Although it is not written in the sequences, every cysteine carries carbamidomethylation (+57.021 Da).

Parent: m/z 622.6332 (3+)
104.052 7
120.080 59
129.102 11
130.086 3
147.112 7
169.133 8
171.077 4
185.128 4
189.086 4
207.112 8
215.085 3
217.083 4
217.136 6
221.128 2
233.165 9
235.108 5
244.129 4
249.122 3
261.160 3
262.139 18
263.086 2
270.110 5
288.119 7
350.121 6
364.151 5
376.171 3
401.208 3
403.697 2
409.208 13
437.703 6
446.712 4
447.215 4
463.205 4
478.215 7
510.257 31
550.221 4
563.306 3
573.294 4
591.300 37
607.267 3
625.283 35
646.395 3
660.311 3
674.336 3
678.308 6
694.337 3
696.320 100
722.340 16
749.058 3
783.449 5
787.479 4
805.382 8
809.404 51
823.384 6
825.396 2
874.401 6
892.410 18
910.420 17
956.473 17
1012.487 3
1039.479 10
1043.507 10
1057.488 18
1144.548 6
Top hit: KSMMIMTSFIADTFDK, confident, 99%
Formula: C82H132N18O25S3
Precursor mass error: +0.2 ppm
Explained intensity: 89%
Backbone bonds with an ion: 12 of 15
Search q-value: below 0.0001
Neutral mass: 1864.878 Da
Order taken from the database: K1-M4
What each peak is: y(6) (696.320); F immonium (120.080); y(7) (809.404); b(5) (591.300); y(5) (625.283); y(4) (510.257); y(2) (262.139); b(8)-H2O (892.410); b(9) (1057.488); b(8) (910.420); y(8) (956.473); b(6) (722.340); y(3) (409.208); y(1)-H2O (129.102); b(9)-H2O (1039.479); y(9) (1043.507); internal FI-CO (233.165); internal SF-CO (207.112); b(7)-H2O (805.382); M immonium (104.052); y(1) (147.112); b(4) (478.215); internal ADT (288.119); internal SMM (350.121); y(6)-H2O (678.308); b(7) (823.384); y(10) (1144.548); internal DTF (364.151); internal SF (235.108); internal ADT-H2O (270.110); b(5)-H2O (573.294); internal SMMI (463.205); y(2)-H2O (244.129); internal TS-H2O (171.077); internal TS (189.086); internal DT (217.083); b(8)-H2O^2+ (446.712); internal IA (185.128); y(5)-H2O (607.267); internal MMI (376.171); internal FI (261.160); a(5) (563.306); y(1)-NH3 (130.086); internal TF (249.122); internal MM (263.086); internal TF-CO (221.128)

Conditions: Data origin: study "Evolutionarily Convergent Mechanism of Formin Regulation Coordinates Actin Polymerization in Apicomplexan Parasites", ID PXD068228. Organism: Toxoplasma gondii ME49. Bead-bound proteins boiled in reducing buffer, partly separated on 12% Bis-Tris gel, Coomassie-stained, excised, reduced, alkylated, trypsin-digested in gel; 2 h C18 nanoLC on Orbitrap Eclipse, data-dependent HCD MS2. Experimental condition: strain: ME49; extract: in-gel tryptic digest. The peptides come from proteins digested with trypsin. Measured on Orbitrap Eclipse.